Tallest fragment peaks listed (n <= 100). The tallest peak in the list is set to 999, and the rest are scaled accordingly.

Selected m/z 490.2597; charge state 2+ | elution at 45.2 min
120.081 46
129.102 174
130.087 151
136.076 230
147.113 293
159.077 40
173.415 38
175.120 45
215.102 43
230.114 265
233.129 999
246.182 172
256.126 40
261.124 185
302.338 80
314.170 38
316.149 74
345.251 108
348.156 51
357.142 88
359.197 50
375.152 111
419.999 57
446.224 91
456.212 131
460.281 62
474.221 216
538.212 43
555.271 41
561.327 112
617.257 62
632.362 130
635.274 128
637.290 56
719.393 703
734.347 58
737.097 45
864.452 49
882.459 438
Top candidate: PYSATDVVK
Conf.: 0.99
Modifications: none
Molecular formula: C44H70N10O15
Theoretical neutral mass: 978.5022 Da
Error: +2.7 ppm
Share of listed intensity explained: 76%
Cleavages seen: 8 of 8
Protein's organism: Saccharomyces cerevisiae
Measured neutral mass: 978.505 Da
Fragment assignments: 233.13 a2, 719.39 y7, 882.46 y8, 147.11 y1, 136.08 imm. Y, 261.12 b2, 129.10 y1-H2O, 246.18 y2, 130.09 y1-NH3, 632.36 y6, 635.27 b6, 561.33 y5, 375.15 internal SATD, 345.25 y3, 316.15 internal TDV, 460.28 y4, 617.26 b6-H2O, 348.16 b3, 864.45 y8-H2O, 215.10 internal DV, 159.08 internal SA, 314.17 internal DVV

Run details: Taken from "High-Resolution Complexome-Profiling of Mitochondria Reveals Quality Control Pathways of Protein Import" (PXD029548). The sample analysed here came from Saccharomyces cerevisiae. Experimental condition: material: isolated mitochondria; extract: digitonin-solubilised protein complexes, blue native gel slice; fraction: gel slice 113. Enzyme: trypsin. Tandem mass spectra were obtained on Orbitrap Exploris 480.